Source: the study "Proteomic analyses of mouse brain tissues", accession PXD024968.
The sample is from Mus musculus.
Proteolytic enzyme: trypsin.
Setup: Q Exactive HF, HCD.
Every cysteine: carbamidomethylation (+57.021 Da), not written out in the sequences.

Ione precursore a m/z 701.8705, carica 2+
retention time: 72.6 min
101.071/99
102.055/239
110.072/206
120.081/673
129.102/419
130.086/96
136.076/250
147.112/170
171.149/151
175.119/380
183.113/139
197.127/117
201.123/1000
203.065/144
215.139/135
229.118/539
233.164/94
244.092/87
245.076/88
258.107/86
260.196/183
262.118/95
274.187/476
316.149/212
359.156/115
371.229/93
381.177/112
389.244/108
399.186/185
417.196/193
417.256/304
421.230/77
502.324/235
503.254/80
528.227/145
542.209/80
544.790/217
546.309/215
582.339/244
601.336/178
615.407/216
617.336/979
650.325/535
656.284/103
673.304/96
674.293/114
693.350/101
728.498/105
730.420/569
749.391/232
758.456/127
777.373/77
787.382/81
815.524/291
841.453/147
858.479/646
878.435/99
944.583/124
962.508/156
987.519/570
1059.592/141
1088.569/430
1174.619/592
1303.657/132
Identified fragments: 147.112: y1 +K | 260.196: y2 +L | 389.244: y3 +E | 502.324: y4 +L | 615.407: y5 +L | 728.498: y6 +L | 815.524: y7 +S | 1059.592: y9 +DE | 1174.619: y10 +D | 1303.657: y11 +E | 229.118: b2 +VE | 129.102: y1-H2O | 130.086: y1-NH3 | 371.229: y3-H2O | 201.123: a2 | 316.149: a3 | 693.350: p-NH3 2+ | 102.055: imm(E)
Best hit: VEDDESLLLELK
Estimated probability: 99%
Alternatives: none close
Molecular formula: C61H103N13O24 | Explained intensity: 32% | Bond coverage: 10 of 11 | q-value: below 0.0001 | From protein: Caveolae-associated protein 4 (Cavin4, A2AMM0) | Protein's organism: Mus musculus | Precursor neutral mass: 1401.726 Da | Stretches of unproven order: D4-E5